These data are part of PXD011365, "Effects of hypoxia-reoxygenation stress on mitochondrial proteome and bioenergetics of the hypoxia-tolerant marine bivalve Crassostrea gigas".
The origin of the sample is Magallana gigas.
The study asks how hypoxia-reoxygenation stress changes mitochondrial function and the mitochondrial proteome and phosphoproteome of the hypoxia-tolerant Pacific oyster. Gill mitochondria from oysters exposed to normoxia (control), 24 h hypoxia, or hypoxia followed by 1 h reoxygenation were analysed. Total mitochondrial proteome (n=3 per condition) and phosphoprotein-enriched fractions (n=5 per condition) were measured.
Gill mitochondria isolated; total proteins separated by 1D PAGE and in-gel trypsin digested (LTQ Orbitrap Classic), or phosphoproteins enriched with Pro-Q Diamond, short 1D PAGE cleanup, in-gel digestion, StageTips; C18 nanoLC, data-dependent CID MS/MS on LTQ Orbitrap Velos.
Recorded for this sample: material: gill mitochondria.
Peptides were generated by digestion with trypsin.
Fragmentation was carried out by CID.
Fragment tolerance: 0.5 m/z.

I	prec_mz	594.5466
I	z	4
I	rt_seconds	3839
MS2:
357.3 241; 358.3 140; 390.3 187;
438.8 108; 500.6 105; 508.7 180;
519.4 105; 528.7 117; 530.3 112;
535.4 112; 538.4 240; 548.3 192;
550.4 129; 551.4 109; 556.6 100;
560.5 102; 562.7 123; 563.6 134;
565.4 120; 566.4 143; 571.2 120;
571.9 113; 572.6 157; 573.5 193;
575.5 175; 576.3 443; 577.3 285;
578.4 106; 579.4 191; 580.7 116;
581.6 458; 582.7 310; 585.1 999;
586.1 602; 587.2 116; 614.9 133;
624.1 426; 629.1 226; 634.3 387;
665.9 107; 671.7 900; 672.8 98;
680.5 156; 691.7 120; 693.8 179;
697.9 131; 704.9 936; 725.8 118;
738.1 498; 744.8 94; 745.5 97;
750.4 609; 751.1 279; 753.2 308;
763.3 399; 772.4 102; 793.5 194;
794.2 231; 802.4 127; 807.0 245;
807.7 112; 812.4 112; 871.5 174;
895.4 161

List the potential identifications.
1. AKGETVGEEDIEKIIEDESQR - 99%

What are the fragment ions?
y3	390.3
b10^2+	508.7
y4	519.4
b11^2+	565.4
b16^3+	581.6
y10^2+	624.1
y5	634.3
y11^2+	680.5
y12^2+	738.1
b14^2+	750.4
y6	763.3
b8	772.4
y13^2+	802.4
b15^2+	807.0
b16^2+	871.5
y15^2+	895.4

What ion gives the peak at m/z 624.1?
The ion at m/z 624.1 is y10^2+, corresponding to the last 10 residues (EKIIEDESQR), charge 2+.

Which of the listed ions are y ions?
y3, y4, y5, y6, y10, y11, y12, y13 and y15.

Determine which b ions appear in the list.
b8, b10, b11, b14, b15 and b16.

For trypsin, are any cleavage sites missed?
Missed after K2 and K13; count 2.